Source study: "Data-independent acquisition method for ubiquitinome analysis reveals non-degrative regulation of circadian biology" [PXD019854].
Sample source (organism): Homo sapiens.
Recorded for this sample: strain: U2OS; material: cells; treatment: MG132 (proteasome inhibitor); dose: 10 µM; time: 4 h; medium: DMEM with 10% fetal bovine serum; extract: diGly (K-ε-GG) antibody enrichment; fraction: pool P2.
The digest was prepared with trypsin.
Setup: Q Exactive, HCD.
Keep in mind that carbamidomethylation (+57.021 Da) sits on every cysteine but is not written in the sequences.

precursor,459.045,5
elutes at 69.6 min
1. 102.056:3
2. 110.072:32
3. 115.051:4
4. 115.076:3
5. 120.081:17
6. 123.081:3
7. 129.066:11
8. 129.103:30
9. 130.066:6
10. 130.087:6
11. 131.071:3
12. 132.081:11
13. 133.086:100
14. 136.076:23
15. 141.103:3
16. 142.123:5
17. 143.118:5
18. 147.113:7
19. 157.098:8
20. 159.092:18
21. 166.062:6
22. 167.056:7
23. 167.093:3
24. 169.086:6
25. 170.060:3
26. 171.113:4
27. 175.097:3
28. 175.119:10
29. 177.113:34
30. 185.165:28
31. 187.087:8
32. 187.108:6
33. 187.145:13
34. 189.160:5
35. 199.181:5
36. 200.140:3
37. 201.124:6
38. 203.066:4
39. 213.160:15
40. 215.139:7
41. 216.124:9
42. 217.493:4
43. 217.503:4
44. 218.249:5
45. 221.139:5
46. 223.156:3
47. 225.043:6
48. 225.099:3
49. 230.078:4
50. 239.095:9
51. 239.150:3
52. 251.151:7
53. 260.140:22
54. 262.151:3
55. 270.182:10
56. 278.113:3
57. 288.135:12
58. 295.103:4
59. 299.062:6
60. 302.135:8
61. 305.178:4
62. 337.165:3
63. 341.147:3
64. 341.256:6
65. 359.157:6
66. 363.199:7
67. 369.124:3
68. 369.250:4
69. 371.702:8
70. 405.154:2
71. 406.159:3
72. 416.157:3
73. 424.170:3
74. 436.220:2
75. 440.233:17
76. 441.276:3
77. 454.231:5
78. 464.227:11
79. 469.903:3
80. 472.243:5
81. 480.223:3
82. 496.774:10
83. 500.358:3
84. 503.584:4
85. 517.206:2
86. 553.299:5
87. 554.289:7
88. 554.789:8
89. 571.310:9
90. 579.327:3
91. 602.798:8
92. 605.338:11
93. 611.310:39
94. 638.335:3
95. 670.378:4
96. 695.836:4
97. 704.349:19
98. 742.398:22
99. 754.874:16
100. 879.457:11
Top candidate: VLGVSDVITWNDIHHK[GG]TSR, very strong, 99%
PTMs: a diglycine remnant of ubiquitin on K16
Calculated monoisotopic mass: 2290.1818 Da
Protein match: E3 ubiquitin-protein ligase DTX3L (DTX3L, Q8TDB6)
Species: Homo sapiens
Peak labels: 110.07 -> immonium H, 159.09 -> immonium W, 175.12 -> y1, 185.17 -> a2, 213.16 -> b2, 262.15 -> y2, 270.18 -> b3, 302.14 -> VSD internal, 341.26 -> a4, 359.16 -> GVSD internal, 363.20 -> y3, 369.25 -> b4, 371.70 -> y5++, 416.16 -> WND internal, 440.23 -> y6++, 469.90 -> y10+++, 480.22 -> NDIH internal, 496.77 -> y7++, 503.58 -> y11+++, 517.21 -> TWND internal, 553.30 -> b6-H2O, 554.29 -> y8++, 554.79 -> y8++ iso1, 571.31 -> b6, 602.80 -> y9-NH3++, 605.34 -> y4, 611.31 -> y9++, 670.38 -> b7, 695.84 -> y10-NH3++, 704.35 -> y10++, 742.40 -> y5, 754.87 -> y11++, 879.46 -> y6